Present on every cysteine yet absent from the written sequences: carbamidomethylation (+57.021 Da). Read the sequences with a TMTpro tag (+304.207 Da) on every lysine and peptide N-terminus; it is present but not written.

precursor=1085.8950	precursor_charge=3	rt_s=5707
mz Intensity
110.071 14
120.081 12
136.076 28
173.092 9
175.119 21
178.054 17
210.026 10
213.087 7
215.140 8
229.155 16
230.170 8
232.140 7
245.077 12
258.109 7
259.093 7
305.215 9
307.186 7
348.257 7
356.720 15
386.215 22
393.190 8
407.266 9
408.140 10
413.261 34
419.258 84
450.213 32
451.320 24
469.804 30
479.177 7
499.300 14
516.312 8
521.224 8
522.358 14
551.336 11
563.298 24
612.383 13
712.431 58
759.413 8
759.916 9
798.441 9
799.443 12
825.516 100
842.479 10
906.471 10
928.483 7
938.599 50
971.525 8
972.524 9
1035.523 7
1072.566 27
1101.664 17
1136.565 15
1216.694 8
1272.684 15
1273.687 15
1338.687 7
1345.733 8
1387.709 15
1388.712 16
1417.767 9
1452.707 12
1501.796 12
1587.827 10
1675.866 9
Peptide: NPPVILYDEATSSLDSITEETILGAM[Oxidation]R
Confidence: 99%
Molecular formula: C135[13C]7H232N32[15N]2O50S; Calculated monoisotopic mass: 3254.6553 Da; Matched intensity: 68%; Cleavages seen: 15 of 26; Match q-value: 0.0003; Neutral mass: 3254.663 Da
Peaks accounted for:
y1 +R: 175.119
y3 +AM[Oxidation]: 393.190
y4 +G: 450.213
y5 +L: 563.298
y8 +ETI: 906.471
y9 +E: 1035.523
y10 +T: 1136.565
b1 +N: 419.258
b2 +P: 516.312
b4 +PV: 712.431
b5 +I: 825.516
b6 +L: 938.599
b7 +Y: 1101.664
b8 +D: 1216.694
b9 +E: 1345.733
y4-CH4SO: 386.215
y5-CH4SO: 499.300
y6-CH4SO: 612.383
y7-H2O: 759.413
y8-CH4SO: 842.479
y10-CH4SO: 1072.566
y12-CH4SO: 1272.684
y13-CH4SO: 1387.709
b12-NH3: 1587.827
internal AT: 173.092
internal IT: 215.140
internal DE: 245.077
internal EE: 259.093
internal PPVI: 407.266
internal YDE: 408.140
internal YDEA: 479.177
internal LYDE: 521.224
immonium Y: 136.076
whole tag: 305.215
y12-CH4SO M+1: 1273.687
y13-CH4SO M+1: 1388.712

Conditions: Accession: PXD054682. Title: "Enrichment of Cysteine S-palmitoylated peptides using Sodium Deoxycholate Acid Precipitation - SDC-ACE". The study covers Acyrthosiphon pisum and Mus musculus. The sample: material: tissue membrane protein fraction (pooled TMT mix of six tissues); tmt channels: kidney, heart, brain, liver, brown adipose tissue, white adipose tissue (2 replicates each), tissue mixture; extract: SDC-ACE enriched de-palmitoylated peptides; method: TMTpro labelling, high pH RP fractionation, Orbitrap Exploris 480, HCD; fraction: high pH fraction 05. Proteins were subjected to digestion with trypsin. The peptide ions were fragmented by HCD.